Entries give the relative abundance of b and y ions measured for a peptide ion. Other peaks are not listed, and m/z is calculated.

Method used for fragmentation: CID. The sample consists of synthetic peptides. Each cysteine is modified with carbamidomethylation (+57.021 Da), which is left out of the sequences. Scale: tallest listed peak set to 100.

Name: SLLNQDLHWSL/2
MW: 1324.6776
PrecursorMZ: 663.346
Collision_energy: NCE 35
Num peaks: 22
201.12 10 b2
219.13 5 y2
314.21 14 b3
405.21 13 y3
428.25 8 b4
506.75 4 y8++
542.27 51 y4
554.28 13 b9++
556.31 12 b5
563.29 92 y9++
597.80 100 b10++
619.83 4 y10++
655.36 15 y5
671.34 3 b6
770.38 32 y6
784.42 13 b7
898.44 16 y7
921.48 28 b8
1012.48 54 y8
1107.56 15 b9
1125.57 24 y9
1194.59 7 b10

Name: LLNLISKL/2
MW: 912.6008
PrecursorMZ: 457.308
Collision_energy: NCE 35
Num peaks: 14
132.10 7 y1
227.18 33 b2
260.20 13 y2
341.22 33 b3
344.22 13 y6++
347.23 30 y3
391.76 60 b7++
400.77 37 y7++
567.39 33 b5
573.40 17 y5
654.42 13 b6
687.44 100 y6
782.51 50 b7
800.52 7 y7

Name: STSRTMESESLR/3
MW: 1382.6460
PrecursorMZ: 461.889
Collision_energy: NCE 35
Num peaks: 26
175.12 5 y1
189.09 13 b2
276.12 2 b3
288.20 5 y2
296.16 16 y5++
332.66 6 b6++
360.68 5 y6++
375.24 26 y3
397.18 22 b7++
426.20 4 y7++
432.22 4 b4
440.70 12 b8++
476.72 1 y8++
504.28 13 y4
505.22 17 b9++
533.27 2 b5
548.73 3 b10++
554.77 4 y9++
591.31 44 y5
598.29 100 y10++
605.27 5 b11++
648.81 4 y11++
664.31 7 b6
720.35 15 y6
793.35 8 b7
880.38 2 b8

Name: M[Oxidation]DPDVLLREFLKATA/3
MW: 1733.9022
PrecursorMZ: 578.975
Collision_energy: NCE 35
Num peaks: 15
263.07 10 b2
468.27 3 y8++
503.32 2 y5
524.81 3 y9++
543.27 3 b9++
630.89 10 y11++
650.39 1 y6
673.34 1 b11++
688.40 7 y12++
736.93 84 y13++
737.39 100 b12++
772.91 2 b13++
779.43 1 y7
794.44 11 y14++
823.43 2 b14++

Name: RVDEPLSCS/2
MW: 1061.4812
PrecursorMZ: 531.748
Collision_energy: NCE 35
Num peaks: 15
266.08 37 y2
299.15 2 b5++
353.11 46 y3
355.70 22 b6++
371.20 7 b3
399.21 13 b7++
466.20 2 y4
479.23 94 b8++
500.25 70 b4
563.25 56 y5
597.30 6 b5
692.29 6 y6
710.38 100 b6
797.42 69 b7
957.45 9 b8

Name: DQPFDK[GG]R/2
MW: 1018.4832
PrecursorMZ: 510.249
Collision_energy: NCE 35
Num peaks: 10
175.12 1 y1
244.09 29 b2
388.71 83 y5++
417.26 25 y2
452.74 12 y6++
488.21 5 b4
532.28 4 y3
603.24 9 b5
679.35 4 y4
776.40 100 y5

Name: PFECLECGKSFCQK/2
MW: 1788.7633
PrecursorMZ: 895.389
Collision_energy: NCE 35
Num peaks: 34
275.17 3 y2
374.17 26 b3
427.71 1 y7++
435.20 19 y3
507.73 2 y8++
534.20 25 b4
561.24 1 b9++
572.25 1 y9++
582.27 25 y4
604.76 2 b10++
628.79 6 y10++
647.29 24 b5
669.30 86 y5
678.29 1 b11++
708.81 34 y11++
758.31 10 b12++
773.33 73 y12++
776.33 50 b6
797.40 17 y6
822.34 32 b13++
846.86 45 y13++
854.42 60 y7
936.36 23 b7
993.38 11 b8
1014.45 100 y8
1121.48 57 b9
1143.49 77 y9
1208.51 18 b10
1256.58 44 y10
1355.58 25 b11
1416.61 40 y11
1515.61 22 b12
1545.65 15 y12
1643.67 6 b13